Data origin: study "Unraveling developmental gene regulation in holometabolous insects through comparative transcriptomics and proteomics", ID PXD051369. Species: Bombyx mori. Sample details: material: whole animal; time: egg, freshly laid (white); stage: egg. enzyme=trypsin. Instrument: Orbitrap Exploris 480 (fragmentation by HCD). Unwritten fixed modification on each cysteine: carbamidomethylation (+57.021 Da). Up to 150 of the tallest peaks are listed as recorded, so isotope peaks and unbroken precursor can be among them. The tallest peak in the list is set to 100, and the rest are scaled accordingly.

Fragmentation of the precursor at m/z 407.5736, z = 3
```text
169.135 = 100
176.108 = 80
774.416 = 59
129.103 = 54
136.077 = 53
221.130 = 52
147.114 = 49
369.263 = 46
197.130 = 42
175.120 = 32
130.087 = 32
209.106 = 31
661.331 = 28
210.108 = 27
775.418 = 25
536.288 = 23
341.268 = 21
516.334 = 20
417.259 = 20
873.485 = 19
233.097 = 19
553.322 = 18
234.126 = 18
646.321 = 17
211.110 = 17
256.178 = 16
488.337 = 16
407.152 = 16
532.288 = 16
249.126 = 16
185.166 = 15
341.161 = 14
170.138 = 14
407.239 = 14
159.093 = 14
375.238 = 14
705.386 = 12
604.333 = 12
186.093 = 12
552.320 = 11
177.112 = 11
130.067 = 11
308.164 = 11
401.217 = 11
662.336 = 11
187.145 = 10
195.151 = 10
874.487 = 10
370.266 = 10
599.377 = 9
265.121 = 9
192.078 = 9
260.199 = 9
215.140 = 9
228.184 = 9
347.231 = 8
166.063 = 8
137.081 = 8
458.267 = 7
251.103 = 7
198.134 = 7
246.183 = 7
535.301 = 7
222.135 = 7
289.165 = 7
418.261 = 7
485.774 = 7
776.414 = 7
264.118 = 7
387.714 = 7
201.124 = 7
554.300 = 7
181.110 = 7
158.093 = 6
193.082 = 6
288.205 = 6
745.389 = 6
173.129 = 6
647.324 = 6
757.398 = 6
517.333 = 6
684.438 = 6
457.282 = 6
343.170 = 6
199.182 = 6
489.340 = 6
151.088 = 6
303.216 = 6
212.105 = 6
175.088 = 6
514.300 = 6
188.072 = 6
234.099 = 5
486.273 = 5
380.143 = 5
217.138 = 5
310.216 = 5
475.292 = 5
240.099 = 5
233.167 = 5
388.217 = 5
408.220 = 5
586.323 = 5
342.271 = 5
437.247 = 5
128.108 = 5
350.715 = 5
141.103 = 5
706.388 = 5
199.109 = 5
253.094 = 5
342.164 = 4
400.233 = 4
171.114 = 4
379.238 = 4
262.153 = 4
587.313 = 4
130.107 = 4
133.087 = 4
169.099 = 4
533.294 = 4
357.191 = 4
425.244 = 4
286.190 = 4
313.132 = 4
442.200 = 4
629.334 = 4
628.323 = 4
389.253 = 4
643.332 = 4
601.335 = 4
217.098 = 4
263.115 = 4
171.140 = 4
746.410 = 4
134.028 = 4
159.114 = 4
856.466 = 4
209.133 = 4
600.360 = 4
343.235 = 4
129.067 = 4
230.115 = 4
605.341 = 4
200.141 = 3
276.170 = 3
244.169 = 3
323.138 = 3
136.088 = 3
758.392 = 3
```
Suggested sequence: RVIFTEQTVK
ID confidence: high, 99%
Elemental formula: C55H93N15O16; Calculated mass: 1219.6925 Da; Error: +5.3 ppm; Order not fixed by the main ion series: R1-V2
Peak labels:
m/z 129.103: y1-H2O+
m/z 130.087: y1-NH3+
m/z 130.107: y1-H2O+ iso1
m/z 147.114: y1+
m/z 228.184: a2+
m/z 246.183: y2+
m/z 256.178: b2+
m/z 341.268: a3+
m/z 342.271: a3+ iso1
m/z 347.231: y3+
m/z 369.263: b3+
m/z 370.266: b3+ iso1
m/z 457.282: y4-H2O+
m/z 458.267: y4-NH3+
m/z 475.292: y4+
m/z 488.337: a4+
m/z 489.340: a4+ iso1
m/z 516.334: b4+
m/z 517.333: b4+ iso1
m/z 586.323: y5-H2O+
m/z 587.313: y5-NH3+
m/z 600.360: b5-NH3+
m/z 604.333: y5+
m/z 605.341: y5+ iso1
m/z 705.386: y6+
m/z 706.388: y6+ iso1
m/z 856.466: b7-H2O+